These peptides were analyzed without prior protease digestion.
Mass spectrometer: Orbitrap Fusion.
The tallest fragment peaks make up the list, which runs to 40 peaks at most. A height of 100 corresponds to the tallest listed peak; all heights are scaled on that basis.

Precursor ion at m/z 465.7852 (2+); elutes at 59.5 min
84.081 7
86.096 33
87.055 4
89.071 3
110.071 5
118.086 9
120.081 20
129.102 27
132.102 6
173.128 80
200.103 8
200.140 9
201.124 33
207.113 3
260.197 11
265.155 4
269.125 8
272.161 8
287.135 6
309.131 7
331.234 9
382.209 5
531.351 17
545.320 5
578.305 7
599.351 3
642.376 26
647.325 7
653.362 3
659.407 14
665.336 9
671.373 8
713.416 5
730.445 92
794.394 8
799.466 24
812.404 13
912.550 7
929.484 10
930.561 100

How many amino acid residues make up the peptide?
The peptide has 9 residues.

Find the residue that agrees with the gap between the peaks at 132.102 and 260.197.
The difference is 128.095, which corresponds to lysine (K), residue mass 128.095.

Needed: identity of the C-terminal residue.
Leucine or isoleucine (L/I).

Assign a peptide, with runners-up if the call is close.
SLAQSIAKI 99%

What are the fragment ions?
{"84.081": "K-NH3 immonium", "86.096": "L/I immonium", "132.102": "y1", "173.128": "a2", "200.103": "int AQ", "200.140": "int AK", "201.124": "b2", "260.197": "y2", "269.125": "int AQS-H2O", "272.161": "b3", "287.135": "int AQS", "331.234": "y3", "382.209": "b4-H2O", "531.351": "y5", "653.362": "b7-H2O", "659.407": "y6", "671.373": "b7", "713.416": "y7-NH3", "730.445": "y7", "799.466": "b8", "930.561": "prec"}

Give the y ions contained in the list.
y1, y2, y3, y5, y6 and y7.

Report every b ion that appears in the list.
b2, b3, b7 and b8.

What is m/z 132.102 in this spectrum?
The identity of the m/z 132.102 peak is y1: the last residue (I), charge 1+.